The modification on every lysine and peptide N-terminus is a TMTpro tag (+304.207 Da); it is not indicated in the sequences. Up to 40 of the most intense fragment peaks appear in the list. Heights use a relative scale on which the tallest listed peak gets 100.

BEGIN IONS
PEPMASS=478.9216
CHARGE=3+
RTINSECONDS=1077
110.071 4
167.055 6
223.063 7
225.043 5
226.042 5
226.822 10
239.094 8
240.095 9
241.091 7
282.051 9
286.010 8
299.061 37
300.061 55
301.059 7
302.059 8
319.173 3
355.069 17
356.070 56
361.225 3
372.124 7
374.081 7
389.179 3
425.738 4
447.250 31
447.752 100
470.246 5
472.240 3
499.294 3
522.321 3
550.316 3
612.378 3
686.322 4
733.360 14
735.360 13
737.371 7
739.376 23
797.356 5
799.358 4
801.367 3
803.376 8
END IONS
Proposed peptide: HGLHTDASHR - highly likely
Mods: only the fixed ones
Calculated monoisotopic mass: 1433.7448 Da
Precursor mass error: -1.3 ppm
Explained intensity: 4%
Precursor neutral mass: 1433.743 Da
Order taken from the database: H1-G2, T5-D6, A7-R10
Fragment annotation: imm. H at 110.071; y4 at 470.246; b2 at 499.294; b3 at 612.378; y6 at 686.322

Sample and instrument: Digestion of the proteins employed trypsin. Measured on Orbitrap Fusion Lumos.